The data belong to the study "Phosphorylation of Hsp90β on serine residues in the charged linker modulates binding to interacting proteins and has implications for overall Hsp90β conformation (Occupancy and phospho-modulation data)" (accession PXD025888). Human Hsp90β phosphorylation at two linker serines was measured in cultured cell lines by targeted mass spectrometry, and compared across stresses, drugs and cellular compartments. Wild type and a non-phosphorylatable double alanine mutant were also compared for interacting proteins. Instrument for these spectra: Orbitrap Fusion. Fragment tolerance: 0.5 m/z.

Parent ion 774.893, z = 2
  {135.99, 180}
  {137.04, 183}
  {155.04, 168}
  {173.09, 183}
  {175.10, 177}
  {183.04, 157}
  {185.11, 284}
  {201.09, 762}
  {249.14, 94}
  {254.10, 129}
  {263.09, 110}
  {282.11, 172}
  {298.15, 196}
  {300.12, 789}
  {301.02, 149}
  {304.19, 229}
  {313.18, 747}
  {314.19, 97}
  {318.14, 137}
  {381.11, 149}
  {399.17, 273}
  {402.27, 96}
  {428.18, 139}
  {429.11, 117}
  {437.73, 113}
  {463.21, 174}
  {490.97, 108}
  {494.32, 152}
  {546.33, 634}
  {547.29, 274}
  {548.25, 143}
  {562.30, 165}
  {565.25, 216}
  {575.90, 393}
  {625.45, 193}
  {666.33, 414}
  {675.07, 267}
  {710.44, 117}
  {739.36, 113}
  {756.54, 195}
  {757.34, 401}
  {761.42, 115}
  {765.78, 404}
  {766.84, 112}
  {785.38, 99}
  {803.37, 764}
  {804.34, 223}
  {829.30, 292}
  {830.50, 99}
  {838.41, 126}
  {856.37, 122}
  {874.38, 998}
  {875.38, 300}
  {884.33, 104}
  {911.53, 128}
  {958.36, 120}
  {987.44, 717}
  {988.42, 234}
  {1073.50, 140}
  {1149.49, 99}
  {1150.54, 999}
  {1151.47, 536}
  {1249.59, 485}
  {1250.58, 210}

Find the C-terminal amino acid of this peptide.
Arginine, R.

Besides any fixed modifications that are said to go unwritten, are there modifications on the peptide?
Yes, report a heavy SILAC label on R14.

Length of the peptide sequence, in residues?
Number of residues: 14.

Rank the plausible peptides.
EAVVYLAHTHDGAR[Label:13C(6)15N(4)]
How sure: 99%

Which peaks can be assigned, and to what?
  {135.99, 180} imm Y
  {137.04, 183} ?
  {155.04, 168} ?
  {173.09, 183} a2
  {175.10, 177} ?
  {183.04, 157} b2-H2O
  {185.11, 284} y1
  {201.09, 762} b2
  {249.14, 94} ?
  {254.10, 129} ?
  {263.09, 110} ?
  {282.11, 172} b3-H2O
  {298.15, 196} ?
  {300.12, 789} b3
  {301.02, 149} ?
  {304.19, 229} ?
  {313.18, 747} y3
  {314.19, 97} ?
  {318.14, 137} ?
  {381.11, 149} b4-H2O
  {399.17, 273} b4
  {402.27, 96} y7++
  {428.18, 139} y4
  {429.11, 117} ?
  {437.73, 113} y8++
  {463.21, 174} ?
  {490.97, 108} ?
  {494.32, 152} y9++
  {546.33, 634} ?
  {547.29, 274} ?
  {548.25, 143} ?
  {562.30, 165} b5
  {565.25, 216} y5
  {575.90, 393} y10++
  {625.45, 193} y11++
  {666.33, 414} y6
  {675.07, 267} y12++
  {710.44, 117} y13++
  {739.36, 113} ?
  {756.54, 195} ?
  {757.34, 401} ?
  {761.42, 115} ?
  {765.78, 404} p-H2O++
  {766.84, 112} ?
  {785.38, 99} y7-H2O
  {803.37, 764} y7
  {804.34, 223} y7 13C
  {829.30, 292} ?
  {830.50, 99} ?
  {838.41, 126} ?
  {856.37, 122} y8-H2O
  {874.38, 998} y8
  {875.38, 300} y8 13C
  {884.33, 104} ?
  {911.53, 128} ?
  {958.36, 120} ?
  {987.44, 717} y9
  {988.42, 234} y9 13C
  {1073.50, 140} ?
  {1149.49, 99} ?
  {1150.54, 999} y10
  {1151.47, 536} y10 13C
  {1249.59, 485} y11
  {1250.58, 210} y11 13C

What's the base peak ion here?
It is y10 at m/z 1150.54: the last 10 residues (YLAHTHDGAR), charge 1+.

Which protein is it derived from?
Pumilio homolog 3 (PUM3, Q15397), residues 353 to 366.

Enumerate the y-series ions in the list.
y1, y3, y4, y5, y6, y7, y8, y9, y10, y11, y12 and y13.